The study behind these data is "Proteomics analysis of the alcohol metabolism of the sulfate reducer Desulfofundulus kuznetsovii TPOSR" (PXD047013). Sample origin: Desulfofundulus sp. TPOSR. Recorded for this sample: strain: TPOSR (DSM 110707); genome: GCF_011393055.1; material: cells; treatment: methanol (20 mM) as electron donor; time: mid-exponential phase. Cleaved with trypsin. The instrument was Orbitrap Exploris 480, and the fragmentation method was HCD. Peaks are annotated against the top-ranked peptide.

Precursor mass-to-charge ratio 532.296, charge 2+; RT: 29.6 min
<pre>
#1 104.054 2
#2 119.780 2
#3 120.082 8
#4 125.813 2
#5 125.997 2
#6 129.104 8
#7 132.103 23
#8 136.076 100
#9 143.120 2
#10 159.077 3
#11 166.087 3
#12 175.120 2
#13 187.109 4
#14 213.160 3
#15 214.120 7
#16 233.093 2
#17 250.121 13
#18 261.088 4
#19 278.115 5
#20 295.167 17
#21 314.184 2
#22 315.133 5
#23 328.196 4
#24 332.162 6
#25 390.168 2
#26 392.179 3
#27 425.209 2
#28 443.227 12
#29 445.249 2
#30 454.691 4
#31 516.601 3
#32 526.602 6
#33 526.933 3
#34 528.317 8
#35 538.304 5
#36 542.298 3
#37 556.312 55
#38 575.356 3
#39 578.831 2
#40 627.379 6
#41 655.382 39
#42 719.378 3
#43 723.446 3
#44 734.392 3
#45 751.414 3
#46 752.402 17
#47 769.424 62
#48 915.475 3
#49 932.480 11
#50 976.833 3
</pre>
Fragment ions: y1 (132.103), y2 (295.167), b4 (314.184), b5 (443.227), b6 (556.312), b7 (655.382), b7^2+ (328.196), b8 (769.424), b9 (932.480), b6-H2O (538.304), b8-H2O (751.414), b8-NH3 (752.402), a6 (528.317), internal-IV (213.160), internal-VN (214.120), internal-NY-CO (250.121), internal-NY (278.115), internal-GGAE (315.133), immonium Y (136.076)
Best match: KGGAEIVNYL
Match confidence: very high, 99%
Mods: none
Chemical formula: C48H78N12O15
Calculated mass: 1062.5710 Da
Neutral mass: 1062.577 Da
Peptide ends: one end was not made by the enzyme
Stretches of unproven order: K1-A4